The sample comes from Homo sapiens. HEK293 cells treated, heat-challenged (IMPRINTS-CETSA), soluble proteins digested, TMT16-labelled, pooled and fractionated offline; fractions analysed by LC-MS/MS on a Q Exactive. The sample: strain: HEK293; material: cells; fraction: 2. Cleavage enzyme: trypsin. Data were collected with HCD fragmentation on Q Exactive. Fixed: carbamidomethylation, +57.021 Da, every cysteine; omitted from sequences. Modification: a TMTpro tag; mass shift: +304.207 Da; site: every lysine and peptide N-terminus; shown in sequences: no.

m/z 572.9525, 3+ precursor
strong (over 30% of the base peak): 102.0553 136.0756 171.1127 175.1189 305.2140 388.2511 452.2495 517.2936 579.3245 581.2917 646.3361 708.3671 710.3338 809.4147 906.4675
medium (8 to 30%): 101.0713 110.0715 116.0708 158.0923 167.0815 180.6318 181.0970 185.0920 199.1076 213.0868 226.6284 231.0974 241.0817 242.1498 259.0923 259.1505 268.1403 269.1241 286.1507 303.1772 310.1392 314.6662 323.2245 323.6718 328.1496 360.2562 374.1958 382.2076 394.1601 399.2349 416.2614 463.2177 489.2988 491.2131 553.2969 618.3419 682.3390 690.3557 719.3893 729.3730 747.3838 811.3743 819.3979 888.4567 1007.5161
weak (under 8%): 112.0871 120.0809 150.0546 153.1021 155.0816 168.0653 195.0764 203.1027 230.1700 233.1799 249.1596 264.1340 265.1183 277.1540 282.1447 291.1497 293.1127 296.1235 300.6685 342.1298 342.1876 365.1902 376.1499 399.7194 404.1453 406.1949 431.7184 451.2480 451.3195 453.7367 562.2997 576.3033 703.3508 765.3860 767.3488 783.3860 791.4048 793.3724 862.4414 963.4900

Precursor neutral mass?
Evaluating 3 × (m/z − 1.00728) gives 1715.836 Da.

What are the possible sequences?
M(+15.99)EETPTEYLQR 99%

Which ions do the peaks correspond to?
Imm-Q 101.0713; Imm-E 102.0553; Imm-R-NH3 112.0871; Imm-Y 136.0756; y1-NH3 158.0923; TP-CO internal 171.1127; y1 175.1189; TP-H2O internal 181.0970; TP internal 199.1076; ET-CO internal 203.1027; ET-H2O internal 213.0868; ET internal 231.0974; EE-H2O internal 241.0817; LQ internal 242.1498; YL-CO internal 249.1596; EE internal 259.0923; EY-CO internal 265.1183; YL internal 277.1540; y2-NH3 286.1507; EY internal 293.1127; y2 303.1772; whole tag 305.2140; ETP-H2O internal 310.1392; ETP internal 328.1496; TEY-H2O internal 376.1499; TEY internal 394.1601; y3-NH3 399.2349; EYL internal 406.1949; y3 416.2614; b1 452.2495; y7 2+ 453.7367; PTEY internal 491.2131; b2-CH4SO 517.2936; a2 553.2969; y4-NH3 562.2997; y4 579.3245; b2 581.2917; b3-CH4SO 646.3361; a3 682.3390; y5-H2O 690.3557; y5 708.3671; b3 710.3338; b4-CH4SO 747.3838; a4 783.3860; y6-H2O 791.4048; b4-H2O 793.3724; y6 809.4147; b4 811.3743; y7-H2O 888.4567; y7 906.4675; y8 1007.5161

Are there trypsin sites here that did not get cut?
None were missed.

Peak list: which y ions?
y1, y2, y3, y4, y5, y6, y7 and y8.

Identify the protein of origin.
ATP-binding cassette sub-family F member 1 (ABCF1, Q8NE71), residues 703 to 713.